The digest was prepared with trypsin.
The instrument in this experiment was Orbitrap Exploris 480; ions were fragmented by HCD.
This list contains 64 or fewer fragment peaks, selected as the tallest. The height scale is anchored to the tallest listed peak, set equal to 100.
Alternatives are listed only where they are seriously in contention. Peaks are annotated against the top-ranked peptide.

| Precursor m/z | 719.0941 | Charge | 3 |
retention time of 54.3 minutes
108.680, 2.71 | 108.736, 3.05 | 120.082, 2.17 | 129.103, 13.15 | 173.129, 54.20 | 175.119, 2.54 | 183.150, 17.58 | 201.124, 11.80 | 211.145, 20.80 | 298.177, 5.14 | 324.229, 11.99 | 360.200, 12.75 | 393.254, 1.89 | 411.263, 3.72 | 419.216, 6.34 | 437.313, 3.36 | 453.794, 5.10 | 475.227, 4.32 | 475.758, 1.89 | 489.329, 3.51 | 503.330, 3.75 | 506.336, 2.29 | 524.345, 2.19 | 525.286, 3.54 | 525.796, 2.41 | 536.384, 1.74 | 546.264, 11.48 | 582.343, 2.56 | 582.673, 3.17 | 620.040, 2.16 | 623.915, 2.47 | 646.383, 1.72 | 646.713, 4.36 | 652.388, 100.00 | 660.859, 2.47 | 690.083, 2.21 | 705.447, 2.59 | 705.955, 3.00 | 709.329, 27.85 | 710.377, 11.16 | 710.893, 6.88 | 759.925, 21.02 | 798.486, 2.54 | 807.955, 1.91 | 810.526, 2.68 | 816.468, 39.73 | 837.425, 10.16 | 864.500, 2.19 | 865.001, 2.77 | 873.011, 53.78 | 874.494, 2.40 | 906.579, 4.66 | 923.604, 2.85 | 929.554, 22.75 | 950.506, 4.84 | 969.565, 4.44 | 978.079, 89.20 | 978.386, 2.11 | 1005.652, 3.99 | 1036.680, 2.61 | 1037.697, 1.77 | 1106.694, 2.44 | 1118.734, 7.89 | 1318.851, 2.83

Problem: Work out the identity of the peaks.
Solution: a(2) = 173.129, y(1) = 175.119, internal LP-CO = 183.150, b(2) = 201.124, internal LP = 211.145, b(3) = 298.177, internal LPL = 324.229, y(3) = 360.200, b(4)-H2O = 393.254, b(4) = 411.263, y(7)++ = 419.216, internal LPLL = 437.313, y(4) = 475.227, y(8)++ = 475.758, b(5)-H2O = 506.336, b(5) = 524.345, y(9)++ = 525.286, internal PLLLV = 536.384, y(5) = 546.264, y(16)+++ = 620.040, y(17)+++ = 652.388, y(11)++ = 660.859, y(18)+++ = 690.083, y(6) = 709.329, y(13)++ = 759.925, y(14)-NH3++ = 807.955, y(14)++ = 816.468, y(7) = 837.425, y(15)-NH3++ = 864.500, y(15)-NH3++ 13C = 865.001, y(15)++ = 873.011, y(16)++ = 929.554, y(8) = 950.506, y(17)-NH3++ = 969.565, y(17)++ = 978.079, b(10) = 1106.694, b(12) = 1318.851

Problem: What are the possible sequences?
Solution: SLPLLLVVRDVLKYADNAR
Est. probability: 99%